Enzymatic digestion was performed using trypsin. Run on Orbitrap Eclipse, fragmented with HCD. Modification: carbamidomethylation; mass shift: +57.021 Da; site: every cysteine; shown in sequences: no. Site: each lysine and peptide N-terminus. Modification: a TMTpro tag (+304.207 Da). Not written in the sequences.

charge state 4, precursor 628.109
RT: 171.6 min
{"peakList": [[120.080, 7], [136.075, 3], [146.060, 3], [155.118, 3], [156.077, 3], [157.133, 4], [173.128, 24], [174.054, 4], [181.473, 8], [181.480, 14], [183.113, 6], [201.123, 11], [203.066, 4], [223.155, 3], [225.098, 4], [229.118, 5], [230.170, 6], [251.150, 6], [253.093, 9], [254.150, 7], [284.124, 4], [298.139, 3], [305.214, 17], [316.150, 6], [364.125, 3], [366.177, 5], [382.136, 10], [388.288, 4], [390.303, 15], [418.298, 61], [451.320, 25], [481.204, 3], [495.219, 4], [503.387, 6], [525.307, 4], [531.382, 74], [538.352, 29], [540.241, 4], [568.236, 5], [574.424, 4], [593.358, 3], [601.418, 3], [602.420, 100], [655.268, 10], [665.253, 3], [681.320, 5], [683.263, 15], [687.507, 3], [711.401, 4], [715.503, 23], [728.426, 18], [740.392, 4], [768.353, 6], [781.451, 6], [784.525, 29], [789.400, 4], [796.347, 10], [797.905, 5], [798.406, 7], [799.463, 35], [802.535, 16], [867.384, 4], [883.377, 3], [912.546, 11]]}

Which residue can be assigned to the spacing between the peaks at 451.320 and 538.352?
The gap is 87.032, which matches serine (S), residue mass 87.032.

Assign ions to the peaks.
internal LS-CO 173.128, internal LS-H2O 183.113, internal LS 201.123, internal DS 203.066, internal HL-CO 223.155, internal DH-CO 225.098, internal ID 229.118, internal HL 251.150, internal DH 253.093, internal SID-H2O 298.139, tag ion 305.214, internal SID 316.150, internal EDH-H2O 364.125, internal DHL 366.177, internal EDH 382.136, a(1) 390.303, b(1) 418.298, y(1) 451.320, internal VEDH 481.204, internal EDHL 495.219, a(2) 503.387, y(6) 2+ 525.307, b(2) 531.382, y(2) 538.352, a(3) 574.424, b(3) 602.420, a(4) 687.507, y(3)-NH3 711.401, b(4) 715.503, y(3) 728.426, y(10) 2+ 740.392, y(4)-H2O 781.451, b(5)-H2O 784.525, y(11) 2+ 797.905, y(11) 2+ isotope 798.406, y(4) 799.463, b(5) 802.535, y(5) 912.546

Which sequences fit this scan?
LIALSIDSVEDHLAW(kyn)SK
Confidence: highly likely, 90%

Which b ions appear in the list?
b1, b2, b3, b4 and b5.

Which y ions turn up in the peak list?
y1, y2, y3, y4, y5, y6, y10 and y11.